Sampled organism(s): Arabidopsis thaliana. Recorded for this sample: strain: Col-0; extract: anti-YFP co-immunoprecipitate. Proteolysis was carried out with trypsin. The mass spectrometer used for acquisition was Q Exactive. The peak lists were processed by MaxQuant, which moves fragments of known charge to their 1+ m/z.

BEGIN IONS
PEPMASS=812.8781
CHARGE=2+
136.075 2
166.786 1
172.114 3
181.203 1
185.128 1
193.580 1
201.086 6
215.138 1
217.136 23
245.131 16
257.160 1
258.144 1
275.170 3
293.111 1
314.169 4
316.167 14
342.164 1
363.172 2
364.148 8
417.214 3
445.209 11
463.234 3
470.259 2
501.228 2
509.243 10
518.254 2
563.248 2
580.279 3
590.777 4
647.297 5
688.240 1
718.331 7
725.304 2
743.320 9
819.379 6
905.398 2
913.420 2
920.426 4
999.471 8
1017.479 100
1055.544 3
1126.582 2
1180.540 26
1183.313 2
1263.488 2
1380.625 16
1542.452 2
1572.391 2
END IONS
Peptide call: MLAEYPTTAEQDQK [99%]
Modifications: none; Formula: C69H109N17O26S; Theoretical neutral mass: 1623.7450 Da; Precursor error: -2.1 ppm; Share of listed intensity explained: 85%; Backbone bonds with an ion: 10 of 13; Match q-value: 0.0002; Precursor neutral mass: 1623.742 Da
Ions assigned: 1017.479 y9+, 1180.540 y10+, 217.136 a2+, 245.131 b2+, 1380.625 y12+, 316.167 b3+, 445.209 b4+, 509.243 y9++, 364.148 AEY internal, 999.471 y9-H2O+, 718.331 y6+, 819.379 y7+, 201.086 AE internal, 647.297 y5+, 590.777 y10++, 314.169 LAE internal, 920.426 y8+, 275.170 y2+, 417.214 a4+, 518.254 y4+, 136.075 imm. Y, 501.228 y4-NH3+, 257.160 y2-H2O+, 185.128 LA internal, 293.111 EY internal, 258.144 y2-NH3+